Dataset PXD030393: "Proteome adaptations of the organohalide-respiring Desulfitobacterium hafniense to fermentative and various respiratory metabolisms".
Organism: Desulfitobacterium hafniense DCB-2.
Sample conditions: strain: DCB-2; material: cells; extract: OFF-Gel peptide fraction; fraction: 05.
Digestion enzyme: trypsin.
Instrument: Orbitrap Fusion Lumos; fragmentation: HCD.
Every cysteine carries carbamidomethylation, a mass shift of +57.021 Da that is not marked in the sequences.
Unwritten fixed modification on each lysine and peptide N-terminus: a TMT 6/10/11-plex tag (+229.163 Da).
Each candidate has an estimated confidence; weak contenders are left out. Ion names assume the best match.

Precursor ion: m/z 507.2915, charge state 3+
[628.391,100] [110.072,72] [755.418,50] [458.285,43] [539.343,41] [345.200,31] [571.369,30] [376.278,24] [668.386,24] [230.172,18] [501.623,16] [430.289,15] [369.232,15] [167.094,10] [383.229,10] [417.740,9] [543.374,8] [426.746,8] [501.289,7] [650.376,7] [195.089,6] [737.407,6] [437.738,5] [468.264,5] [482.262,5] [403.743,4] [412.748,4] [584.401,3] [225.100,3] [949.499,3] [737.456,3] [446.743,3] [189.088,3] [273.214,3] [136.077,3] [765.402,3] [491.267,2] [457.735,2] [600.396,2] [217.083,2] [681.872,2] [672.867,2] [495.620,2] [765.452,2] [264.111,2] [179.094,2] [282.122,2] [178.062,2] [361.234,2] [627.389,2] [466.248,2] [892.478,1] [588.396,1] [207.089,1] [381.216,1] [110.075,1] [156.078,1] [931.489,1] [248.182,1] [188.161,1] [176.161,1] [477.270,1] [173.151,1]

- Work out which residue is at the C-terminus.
  K (lysine).

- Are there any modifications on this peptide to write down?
  No, there is none to report.

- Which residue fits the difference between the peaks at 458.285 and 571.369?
  The spacing comes out at 113.084. That corresponds to leucine or isoleucine (L/I), residue mass 113.084.

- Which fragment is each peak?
  376.28,y1 +K
539.34,y2 +Y
668.39,y3 +E
755.42,y4 +S
892.48,y5 +H
446.74,y5^2+
949.50,y6 +G
345.20,b1 +D
458.29,b2 +L
571.37,b3 +I
628.39,b4 +G
765.45,b5 +H
383.23,b5^2+
426.75,b6^2+ +S
491.27,b7^2+ +E
650.38,y3-H2O
737.41,y4-H2O
437.74,y5-H2O^2+
931.49,y6-H2O
466.25,y6-H2O^2+
417.74,b6-H2O^2+
482.26,b7-H2O^2+
430.29,a2
543.37,a3
600.40,a4
737.46,a5
501.29,precursor-H2O^3+
167.09,int. GH-CO
189.09,int. SE-CO
195.09,int. GH
207.09,int. HS-H2O
217.08,int. SE
225.10,int. HS
264.11,int. GHS-H2O
282.12,int. GHS
110.07,imm. H
136.08,imm. Y
230.17,whole tag

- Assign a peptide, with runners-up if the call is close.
  DLIGHSEYK
Conf.: very high, 99%
Close rivals: none in contention

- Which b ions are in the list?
  b1, b2, b3, b4, b5, b6 and b7.